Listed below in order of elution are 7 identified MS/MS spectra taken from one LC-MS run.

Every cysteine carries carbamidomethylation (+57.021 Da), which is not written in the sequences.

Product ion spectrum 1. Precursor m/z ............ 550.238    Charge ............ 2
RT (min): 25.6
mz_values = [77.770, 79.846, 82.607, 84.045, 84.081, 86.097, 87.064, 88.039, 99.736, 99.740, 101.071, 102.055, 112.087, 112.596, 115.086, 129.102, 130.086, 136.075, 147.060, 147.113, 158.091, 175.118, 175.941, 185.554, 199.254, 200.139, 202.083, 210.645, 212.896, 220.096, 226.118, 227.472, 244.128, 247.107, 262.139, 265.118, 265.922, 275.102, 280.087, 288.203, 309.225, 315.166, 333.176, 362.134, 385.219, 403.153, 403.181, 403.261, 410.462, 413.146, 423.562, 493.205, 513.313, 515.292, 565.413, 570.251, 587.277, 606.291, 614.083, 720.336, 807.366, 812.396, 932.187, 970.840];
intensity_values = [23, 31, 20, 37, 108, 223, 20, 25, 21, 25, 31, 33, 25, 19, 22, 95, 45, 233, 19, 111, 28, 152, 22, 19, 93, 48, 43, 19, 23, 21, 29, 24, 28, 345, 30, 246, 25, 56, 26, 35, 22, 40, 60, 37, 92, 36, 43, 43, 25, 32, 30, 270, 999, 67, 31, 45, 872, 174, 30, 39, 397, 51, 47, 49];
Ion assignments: 147.113 = y(1) +K; 262.139 = y(2) +D; 333.176 = y(3) +A; 493.205 = y(4) +C; 247.107 = y(4) 2+; 606.291 = y(5) +I; 720.336 = y(6) +N; 807.366 = y(7) +S; 129.102 = y(1)-H2O; 130.086 = y(1)-NH3; 244.128 = y(2)-H2O; 315.166 = y(3)-H2O; 275.102 = b(2)-H2O; 362.134 = b(3)-H2O; 102.055 = a(1); 265.118 = a(2); 84.045 = E-H2O immonium; 84.081 = K-NH3 immonium; 86.097 = L/I immonium; 88.039 = D immonium; 136.075 = Y immonium
Suggested sequence: EYSNICADK
How sure: confident
Next best: -
Modified residues: only the fixed ones
Molecular formula: C45H70N12O18S
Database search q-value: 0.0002
Residues the ladder does not order: E1-Y2

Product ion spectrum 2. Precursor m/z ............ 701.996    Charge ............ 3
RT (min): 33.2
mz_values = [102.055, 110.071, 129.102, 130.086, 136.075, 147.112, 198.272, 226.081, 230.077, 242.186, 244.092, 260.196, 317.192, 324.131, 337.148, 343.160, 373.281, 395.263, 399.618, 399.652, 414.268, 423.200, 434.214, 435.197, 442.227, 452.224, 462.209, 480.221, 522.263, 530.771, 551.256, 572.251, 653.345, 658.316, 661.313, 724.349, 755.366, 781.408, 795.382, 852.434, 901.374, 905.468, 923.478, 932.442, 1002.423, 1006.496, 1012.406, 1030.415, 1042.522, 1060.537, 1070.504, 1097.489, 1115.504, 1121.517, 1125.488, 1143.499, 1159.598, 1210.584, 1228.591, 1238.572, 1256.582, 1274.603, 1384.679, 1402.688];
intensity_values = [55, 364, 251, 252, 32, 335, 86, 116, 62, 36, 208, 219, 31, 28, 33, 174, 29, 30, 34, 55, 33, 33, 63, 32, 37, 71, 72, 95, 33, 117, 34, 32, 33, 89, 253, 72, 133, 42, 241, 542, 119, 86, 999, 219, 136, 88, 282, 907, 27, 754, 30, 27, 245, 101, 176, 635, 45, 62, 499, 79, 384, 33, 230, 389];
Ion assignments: 317.192 = y(3) +AAR; 658.316 = y(6) +PED; 755.366 = y(7) +P; 852.434 = y(8) +P; 1006.496 = y(10) +GP; 1121.517 = y(11) +D; 324.131 = b(3) +GEH; 423.200 = b(4) +V; 522.263 = b(5) +V; 932.442 = y(9)-NH3; 102.055 = E immonium; 110.071 = H immonium
Suggested sequence: GEHVVTM(ox)NVDGPPPPEDAAR
How sure: fairly confident
Next best: -
Modified residues: oxidation on M7
Molecular formula: C88H138N26O32S
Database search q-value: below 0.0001
Residues the ladder does not order: G1-H3, T6-V9, G11-P12, P15-D17, A18-R20

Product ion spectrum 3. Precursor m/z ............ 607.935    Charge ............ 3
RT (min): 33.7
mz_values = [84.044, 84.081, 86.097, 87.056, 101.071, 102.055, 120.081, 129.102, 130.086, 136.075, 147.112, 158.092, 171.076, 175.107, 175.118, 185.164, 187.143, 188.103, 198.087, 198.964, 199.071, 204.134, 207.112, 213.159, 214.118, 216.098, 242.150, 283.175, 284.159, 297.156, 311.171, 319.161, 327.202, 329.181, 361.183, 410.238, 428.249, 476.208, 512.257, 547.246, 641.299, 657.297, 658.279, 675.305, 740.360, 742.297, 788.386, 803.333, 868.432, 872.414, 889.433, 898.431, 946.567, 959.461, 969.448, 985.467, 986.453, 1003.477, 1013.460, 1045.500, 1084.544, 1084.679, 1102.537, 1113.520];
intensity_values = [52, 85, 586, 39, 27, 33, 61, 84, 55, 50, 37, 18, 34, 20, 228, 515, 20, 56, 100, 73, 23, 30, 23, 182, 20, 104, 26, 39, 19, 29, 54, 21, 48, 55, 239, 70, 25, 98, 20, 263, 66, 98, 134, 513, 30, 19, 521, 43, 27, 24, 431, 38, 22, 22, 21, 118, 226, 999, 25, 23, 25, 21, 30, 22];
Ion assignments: 175.118 = y(1) +R; 512.257 = y(4) +AHE; 641.299 = y(5) +E; 740.360 = y(6) +V; 898.431 = y(8) +GT; 1045.500 = y(9) +F; 158.092 = y(1)-NH3; 175.107 = a(2); 84.044 = E-H2O immonium; 87.056 = N immonium; 102.055 = E immonium; 120.081 = F immonium
Suggested sequence: TTNEDDTFGTVEAHER
How sure: fairly confident
Next best: -
Modified residues: none
Molecular formula: C74H112N22O32
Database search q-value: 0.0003
Residues the ladder does not order: T1-T7, G9-T10, A13-E15
Probable second peptide in the scan: LVNTLQADADR/2 at m/z 608.32, with 213.159 = b(2); 327.202 = b(3); 361.183 = y(3); 428.249 = b(4); 476.208 = y(4); 547.246 = y(5); 675.305 = y(6); 788.386 = y(7); 889.433 = y(8); 1003.477 = y(9); 1102.537 = y(10)

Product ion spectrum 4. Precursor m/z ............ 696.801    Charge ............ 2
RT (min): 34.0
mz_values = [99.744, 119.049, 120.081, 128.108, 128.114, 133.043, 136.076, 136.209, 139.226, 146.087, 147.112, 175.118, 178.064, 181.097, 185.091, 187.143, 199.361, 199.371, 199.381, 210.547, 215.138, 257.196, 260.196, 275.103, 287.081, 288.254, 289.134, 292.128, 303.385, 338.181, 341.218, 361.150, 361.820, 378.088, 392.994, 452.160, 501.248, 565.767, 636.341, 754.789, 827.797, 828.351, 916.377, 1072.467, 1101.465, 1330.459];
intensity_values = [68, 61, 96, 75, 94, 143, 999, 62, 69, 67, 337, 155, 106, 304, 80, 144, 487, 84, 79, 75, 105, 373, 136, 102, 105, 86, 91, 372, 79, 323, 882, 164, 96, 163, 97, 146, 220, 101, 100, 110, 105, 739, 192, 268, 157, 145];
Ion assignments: 147.112 = y(1) +K; 341.218 = y(3) +PP; 501.248 = y(4) +C; 828.351 = y(7) +PDD; 1101.465 = y(9) +CL; 292.128 = b(2) +YQ; 452.160 = b(3) +C; 275.103 = b(2)-NH3; 133.043 = C(cam) immonium; 136.076 = Y immonium
Suggested sequence: YQCLPDDCPPK
How sure: confident
Next best: -
Modified residues: only the fixed ones
Molecular formula: C59H89N15O20S2
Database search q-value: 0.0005
Residues the ladder does not order: Y1-Q2, P5-D7

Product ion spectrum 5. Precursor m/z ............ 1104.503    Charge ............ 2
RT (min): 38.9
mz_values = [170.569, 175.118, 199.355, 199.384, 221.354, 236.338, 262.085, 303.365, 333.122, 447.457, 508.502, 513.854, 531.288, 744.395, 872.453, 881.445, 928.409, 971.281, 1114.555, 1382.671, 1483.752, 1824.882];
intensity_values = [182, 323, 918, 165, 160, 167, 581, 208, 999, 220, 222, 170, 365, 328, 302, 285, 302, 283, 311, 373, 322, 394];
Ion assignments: 175.118 = y(1) +R; 531.288 = y(4) +QVE; 744.395 = y(6) +NV; 872.453 = y(7) +Q; 1114.555 = y(9) +NQ; 262.085 = b(2) +NM(ox); 333.122 = b(3) +A
Suggested sequence: NM(ox)AIDM(ox)GSEINQQNVQVER
How sure: fairly confident
Next best: -
Modified residues: oxidation on M2 and oxidation on M6
Molecular formula: C87H146N28O35S2
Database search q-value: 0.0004
Residues the ladder does not order: N1-M2, I4-I10, N11-Q12, N14-V15, Q16-E18

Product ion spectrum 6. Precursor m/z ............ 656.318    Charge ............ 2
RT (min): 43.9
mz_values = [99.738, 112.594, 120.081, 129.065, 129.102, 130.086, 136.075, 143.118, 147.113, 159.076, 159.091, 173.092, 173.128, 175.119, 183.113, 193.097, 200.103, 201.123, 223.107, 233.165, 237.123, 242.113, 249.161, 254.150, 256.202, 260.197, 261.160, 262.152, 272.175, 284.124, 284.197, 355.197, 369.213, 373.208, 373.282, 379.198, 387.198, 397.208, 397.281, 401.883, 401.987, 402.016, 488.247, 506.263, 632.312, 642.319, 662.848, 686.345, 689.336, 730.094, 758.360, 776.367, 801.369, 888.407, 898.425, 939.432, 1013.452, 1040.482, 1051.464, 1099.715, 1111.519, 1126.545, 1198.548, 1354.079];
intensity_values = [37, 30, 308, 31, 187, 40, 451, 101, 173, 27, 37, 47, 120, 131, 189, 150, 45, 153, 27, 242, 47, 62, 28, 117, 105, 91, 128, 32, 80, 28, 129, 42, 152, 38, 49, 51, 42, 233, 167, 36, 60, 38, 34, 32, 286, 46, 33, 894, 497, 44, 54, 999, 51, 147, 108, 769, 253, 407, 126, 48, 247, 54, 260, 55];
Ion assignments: 175.119 = y(1) +R; 262.152 = y(2) +S; 632.312 = y(5) +PSW; 689.336 = y(6) +G; 776.367 = y(7) +S; 939.432 = y(8) +Y; 1040.482 = y(9) +T; 1111.519 = y(10) +A; 1198.548 = y(11) +S; 201.123 = b(2) +LS; 373.208 = b(4) +AT; 758.360 = y(7)-H2O; 183.113 = b(2)-H2O; 254.150 = b(3)-H2O; 355.197 = b(4)-H2O; 173.128 = a(2); 159.076 = int. SA; 173.092 = int. AT; 242.113 = int. SGP; 136.075 = Y immonium; 159.091 = W immonium
Suggested sequence: LSATYSGPSWSR
How sure: confident
Next best: -
Modified residues: none
Molecular formula: C58H86N16O19
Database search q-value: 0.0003
Residues the ladder does not order: P8-W10

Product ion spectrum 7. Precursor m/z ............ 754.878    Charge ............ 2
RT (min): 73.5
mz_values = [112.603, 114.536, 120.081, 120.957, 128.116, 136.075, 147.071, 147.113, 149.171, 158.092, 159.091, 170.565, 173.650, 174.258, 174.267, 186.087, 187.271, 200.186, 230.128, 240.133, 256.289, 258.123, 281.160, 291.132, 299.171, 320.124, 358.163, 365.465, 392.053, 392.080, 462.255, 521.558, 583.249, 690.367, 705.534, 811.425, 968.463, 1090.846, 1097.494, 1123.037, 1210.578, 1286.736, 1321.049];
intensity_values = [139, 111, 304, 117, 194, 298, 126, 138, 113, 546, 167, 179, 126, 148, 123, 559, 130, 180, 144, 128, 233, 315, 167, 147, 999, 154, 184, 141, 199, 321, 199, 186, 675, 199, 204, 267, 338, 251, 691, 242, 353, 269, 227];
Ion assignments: 147.113 = y(1) +K; 462.255 = y(4) +SLD; 690.367 = y(6) +ID; 968.463 = y(8) +DY; 1097.494 = y(9) +E; 1210.578 = y(10) +I; 186.087 = b(2) +NA; 299.171 = b(3) +L; 281.160 = b(3)-H2O; 158.092 = a(2); 358.163 = int. IED; 136.075 = Y immonium
Suggested sequence: NALIEDYIDSLDK
How sure: confident
Next best: -
Modified residues: none
Molecular formula: C66H105N15O25
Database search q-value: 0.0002
Residues the ladder does not order: N1-A2, D6-Y7, I8-D9, S10-D12

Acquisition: Taxonomy: Schistosoma mansoni. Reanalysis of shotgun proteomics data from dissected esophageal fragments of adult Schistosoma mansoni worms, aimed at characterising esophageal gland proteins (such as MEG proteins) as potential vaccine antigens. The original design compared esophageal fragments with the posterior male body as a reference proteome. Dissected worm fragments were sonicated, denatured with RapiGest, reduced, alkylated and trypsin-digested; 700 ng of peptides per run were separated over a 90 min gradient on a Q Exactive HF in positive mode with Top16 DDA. Conditions of this sample: material: esophageal fragment of adult worm; time: adult, 45 days after mouse infection. The peptides result from digestion with trypsin. Acquisition was done on Q Exactive HF.